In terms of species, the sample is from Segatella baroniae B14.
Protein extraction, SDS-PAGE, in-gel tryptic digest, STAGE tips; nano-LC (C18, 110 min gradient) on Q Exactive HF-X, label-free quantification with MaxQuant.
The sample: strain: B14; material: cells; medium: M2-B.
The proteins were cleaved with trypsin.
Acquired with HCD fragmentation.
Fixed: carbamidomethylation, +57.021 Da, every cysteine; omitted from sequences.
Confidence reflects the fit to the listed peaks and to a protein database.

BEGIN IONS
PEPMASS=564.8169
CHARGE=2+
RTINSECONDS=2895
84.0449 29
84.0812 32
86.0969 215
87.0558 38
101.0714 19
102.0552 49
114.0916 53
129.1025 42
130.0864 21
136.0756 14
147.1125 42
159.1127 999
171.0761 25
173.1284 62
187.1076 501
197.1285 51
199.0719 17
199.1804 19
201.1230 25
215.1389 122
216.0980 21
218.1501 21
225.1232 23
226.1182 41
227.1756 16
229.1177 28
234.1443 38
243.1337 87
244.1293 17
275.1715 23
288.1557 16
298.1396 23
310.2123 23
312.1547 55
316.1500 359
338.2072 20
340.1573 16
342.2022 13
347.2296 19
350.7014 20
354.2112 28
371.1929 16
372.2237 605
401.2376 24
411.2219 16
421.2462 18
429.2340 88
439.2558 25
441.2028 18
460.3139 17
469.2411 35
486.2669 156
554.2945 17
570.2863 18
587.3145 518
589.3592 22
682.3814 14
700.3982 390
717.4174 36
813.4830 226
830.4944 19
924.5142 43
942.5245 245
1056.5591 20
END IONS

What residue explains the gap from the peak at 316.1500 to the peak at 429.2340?
The gap comes to 113.0840. The residue that fits is leucine or isoleucine (L/I), residue mass 113.0841.

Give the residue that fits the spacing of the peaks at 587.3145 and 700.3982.
Difference 113.0837, in line with leucine or isoleucine (L/I) (residue mass 113.0841).

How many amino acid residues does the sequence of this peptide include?
11 residues in total.

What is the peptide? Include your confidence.
SVELITNPGAK, probability 0.99

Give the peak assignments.
147.1125 → y1
218.1501 → y2
275.1715 → y3
372.2237 → y4
486.2669 → y5
587.3145 → y6
700.3982 → y7
350.7014 → y7^2
813.4830 → y8
942.5245 → y9
187.1076 → b2
316.1500 → b3
429.2340 → b4
129.1025 → y1-H2O
130.0864 → y1-NH3
201.1230 → y2-NH3
354.2112 → y4-H2O
469.2411 → y5-NH3
570.2863 → y6-NH3
682.3814 → y7-H2O
924.5142 → y9-H2O
298.1396 → b3-H2O
411.2219 → b4-H2O
159.1127 → a2
288.1557 → a3
401.2376 → a4
197.1285 → int(IT-H2O)
199.1804 → int(LI-CO)
215.1389 → int(IT)
216.0980 → int(TN)
225.1232 → int(EL-H2O)
226.1182 → int(PGA)
227.1756 → int(LI)
229.1177 → int(VE)
243.1337 → int(EL)
342.2022 → int(VEL)
84.0449 → immonium E-H2O
84.0812 → immonium K-NH3
86.0969 → immonium L/I
87.0558 → immonium N
102.0552 → immonium E

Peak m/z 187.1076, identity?
Peak m/z 187.1076 -> b2: the first 2 residues (SV), charge 1+.

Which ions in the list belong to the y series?
y1, y2, y3, y4, y5, y6, y7, y8 and y9.